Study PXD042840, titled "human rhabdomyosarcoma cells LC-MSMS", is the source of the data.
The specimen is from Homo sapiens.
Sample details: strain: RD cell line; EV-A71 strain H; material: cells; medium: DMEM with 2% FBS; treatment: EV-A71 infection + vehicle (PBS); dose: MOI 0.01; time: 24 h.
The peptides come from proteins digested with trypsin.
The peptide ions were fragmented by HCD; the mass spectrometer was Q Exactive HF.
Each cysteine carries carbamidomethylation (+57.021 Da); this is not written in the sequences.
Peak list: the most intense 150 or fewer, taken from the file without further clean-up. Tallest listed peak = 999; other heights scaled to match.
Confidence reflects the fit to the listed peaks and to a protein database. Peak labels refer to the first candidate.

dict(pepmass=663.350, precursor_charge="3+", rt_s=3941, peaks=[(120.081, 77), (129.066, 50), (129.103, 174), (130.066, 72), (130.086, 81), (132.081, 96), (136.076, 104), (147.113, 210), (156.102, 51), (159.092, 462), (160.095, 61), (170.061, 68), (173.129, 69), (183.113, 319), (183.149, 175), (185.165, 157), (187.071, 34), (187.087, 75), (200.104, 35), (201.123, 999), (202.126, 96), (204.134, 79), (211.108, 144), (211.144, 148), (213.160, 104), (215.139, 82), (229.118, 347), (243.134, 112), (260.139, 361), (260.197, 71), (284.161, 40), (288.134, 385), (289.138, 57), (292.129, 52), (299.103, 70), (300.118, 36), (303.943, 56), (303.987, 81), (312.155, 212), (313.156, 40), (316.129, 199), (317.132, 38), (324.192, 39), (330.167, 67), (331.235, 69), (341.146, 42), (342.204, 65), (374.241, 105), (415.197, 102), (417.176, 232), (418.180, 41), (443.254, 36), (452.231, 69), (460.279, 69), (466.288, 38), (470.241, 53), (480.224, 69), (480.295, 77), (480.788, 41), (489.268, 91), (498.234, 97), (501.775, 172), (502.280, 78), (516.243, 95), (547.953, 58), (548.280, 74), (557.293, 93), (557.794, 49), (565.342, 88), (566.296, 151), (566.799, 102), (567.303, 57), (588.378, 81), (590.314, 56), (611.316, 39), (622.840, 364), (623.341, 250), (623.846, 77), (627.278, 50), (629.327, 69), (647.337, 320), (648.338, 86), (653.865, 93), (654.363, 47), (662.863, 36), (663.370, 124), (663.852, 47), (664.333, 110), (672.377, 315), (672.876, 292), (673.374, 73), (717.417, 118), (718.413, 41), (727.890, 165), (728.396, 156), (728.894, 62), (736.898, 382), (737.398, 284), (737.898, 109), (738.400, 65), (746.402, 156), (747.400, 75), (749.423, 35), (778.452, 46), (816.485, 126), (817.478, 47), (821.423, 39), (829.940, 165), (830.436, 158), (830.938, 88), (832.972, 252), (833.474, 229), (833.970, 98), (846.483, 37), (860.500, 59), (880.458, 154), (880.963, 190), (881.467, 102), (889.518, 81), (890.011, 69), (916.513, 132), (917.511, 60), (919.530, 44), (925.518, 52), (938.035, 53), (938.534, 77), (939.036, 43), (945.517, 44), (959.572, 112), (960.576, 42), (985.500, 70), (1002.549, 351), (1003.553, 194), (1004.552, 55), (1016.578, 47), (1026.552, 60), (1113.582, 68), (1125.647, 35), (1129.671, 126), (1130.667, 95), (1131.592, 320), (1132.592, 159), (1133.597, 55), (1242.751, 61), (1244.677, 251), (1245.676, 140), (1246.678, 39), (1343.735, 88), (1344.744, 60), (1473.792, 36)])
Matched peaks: 129.10 -> y1-H2O; 130.09 -> y1-NH3; 147.11 -> y1; 159.09 -> imm W; 160.10 -> imm W 13C; 185.17 -> int VL-CO; 187.07 -> int EG; 201.12 -> a2; 202.13 -> a2 13C; 211.11 -> b2-H2O; 213.16 -> int VL; 215.14 -> int LE-CO; 229.12 -> b2; 243.13 -> int LE; 260.14 -> int TW-CO; 260.20 -> y2; 288.13 -> int TW; 289.14 -> int TW 13C; 312.16 -> b3-H2O; 313.16 -> b3-H2O 13C; 316.13 -> int WE; 317.13 -> int WE 13C; 324.19 -> int EVL-H2O; 330.17 -> b3; 331.24 -> y3; 342.20 -> int EVL; 415.20 -> int WEV; 417.18 -> int TWE; 418.18 -> int TWE 13C; 443.25 -> y4-NH3; 460.28 -> y4; 498.23 -> b4-H2O; 501.78 -> y9++; 502.28 -> y9++ 13C; 516.24 -> b4; 557.29 -> y10-H2O++; 557.79 -> y10-H2O++ 13C; 566.30 -> y10++; 566.80 -> y10++ 13C; 567.30 -> y10++ 13C2; 588.38 -> y5; 622.84 -> y11++; 623.34 -> y11++ 13C; 623.85 -> y11++ 13C2; 627.28 -> b5-H2O; 672.38 -> y12++; 672.88 -> y12++ 13C; 673.37 -> y12++ 13C2; 717.42 -> y6; 727.89 -> y13-H2O++; 728.40 -> y13-H2O++ 13C; 728.89 -> y13-H2O++ 13C2; 736.90 -> y13++; 737.40 -> y13++ 13C; 737.90 -> y13++ 13C2; 738.40 -> y13++ 13C3; 816.49 -> y7; 821.42 -> y14-NH3++; 829.94 -> y14++; 830.44 -> y14++ 13C; 830.94 -> y14++ 13C2; 880.46 -> y15++; 880.96 -> y15++ 13C; 881.47 -> y15++ 13C2; 945.52 -> y8; 1002.55 -> y9; 1003.55 -> y9 13C; 1004.55 -> y9 13C2; 1113.58 -> y10-H2O; 1131.59 -> y10; 1132.59 -> y10 13C; 1133.60 -> y10 13C2; 1244.68 -> y11; 1245.68 -> y11 13C; 1246.68 -> y11 13C2; 1343.74 -> y12; 1344.74 -> y12 13C
Top candidate: EVTWEVLEGEVEKEALK
Reliability: 99%
Modifications: none | Elemental formula: C89H142N20O31 | Calculated monoisotopic mass: 1987.0150 Da | Intensity explained: 66% | Cleavages seen: 15 of 16 | Species: Homo sapiens | Stretches of unproven order: E1-V2